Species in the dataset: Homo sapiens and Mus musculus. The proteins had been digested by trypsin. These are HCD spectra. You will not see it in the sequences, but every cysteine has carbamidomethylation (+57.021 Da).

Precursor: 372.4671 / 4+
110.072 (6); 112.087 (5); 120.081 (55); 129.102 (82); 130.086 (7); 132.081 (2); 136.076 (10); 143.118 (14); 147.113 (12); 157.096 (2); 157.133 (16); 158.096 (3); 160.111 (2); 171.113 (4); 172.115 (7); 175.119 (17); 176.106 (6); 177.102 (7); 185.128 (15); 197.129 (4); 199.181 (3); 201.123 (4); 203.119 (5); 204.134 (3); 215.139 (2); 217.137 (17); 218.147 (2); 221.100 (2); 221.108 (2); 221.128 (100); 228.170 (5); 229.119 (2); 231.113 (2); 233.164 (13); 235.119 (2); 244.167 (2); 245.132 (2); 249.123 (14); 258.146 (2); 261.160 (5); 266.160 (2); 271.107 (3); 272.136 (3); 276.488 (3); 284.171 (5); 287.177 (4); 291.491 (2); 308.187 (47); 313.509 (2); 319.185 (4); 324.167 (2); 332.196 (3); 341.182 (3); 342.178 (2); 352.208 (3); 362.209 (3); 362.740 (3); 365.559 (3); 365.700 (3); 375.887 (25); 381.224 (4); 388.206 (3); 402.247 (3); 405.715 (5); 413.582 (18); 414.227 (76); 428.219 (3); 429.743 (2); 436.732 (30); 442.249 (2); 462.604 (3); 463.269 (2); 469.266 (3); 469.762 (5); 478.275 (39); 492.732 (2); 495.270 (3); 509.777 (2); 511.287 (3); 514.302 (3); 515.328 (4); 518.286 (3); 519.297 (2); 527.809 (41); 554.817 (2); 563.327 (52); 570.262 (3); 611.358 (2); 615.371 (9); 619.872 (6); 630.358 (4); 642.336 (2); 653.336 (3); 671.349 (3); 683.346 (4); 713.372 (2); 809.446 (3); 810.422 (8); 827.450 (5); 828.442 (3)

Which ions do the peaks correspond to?
immonium R-NH3 = 112.087, immonium F = 120.081, internal GV-CO = 129.102, internal AV-CO = 143.118, internal GV = 157.096, internal LA-CO = 157.133, internal AV = 171.113, y1 = 175.119, internal LA = 185.128, a2 = 221.128, internal VK = 228.170, b2-H2O = 231.113, internal FL-CO = 233.164, b2 = 249.123, internal FL = 261.160, y7 3+ = 276.488, y5 2+ = 308.187, y8 3+ = 319.185, internal FLA = 332.196, internal KPD = 341.182, y9 3+ = 352.208, b3 = 362.209, y6 2+ = 365.700, y10 3+ = 375.887, y7-NH3 2+ = 405.715, y11 3+ = 413.582, y7 2+ = 414.227, y3-NH3 = 442.249, y12 3+ = 462.604, y8-H2O 2+ = 469.266, y8-NH3 2+ = 469.762, y8 2+ = 478.275, b5-H2O = 514.302, y9-NH3 2+ = 519.297, y9 2+ = 527.809, y10-NH3 2+ = 554.817, y10 2+ = 563.327, y11-NH3 2+ = 611.358, y5 = 615.371, y11 2+ = 619.872, internal PDGVQR = 653.336, y6-NH3 = 713.372, y7-NH3 = 810.422, y7 = 827.450

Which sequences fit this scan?
TFLAVKPDGVQRR (confidence 0.99)

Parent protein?
Nucleoside diphosphate kinase 3 (NME3, Q13232, Homo sapiens), residues 24 to 36; the same sequence is also encoded elsewhere (other genes: 2).

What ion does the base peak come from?
Ion a2 is the peak at m/z 221.128: the first 2 residues (TF), charge 1+, minus CO.

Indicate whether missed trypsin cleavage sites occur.
Missed after R12; count 1.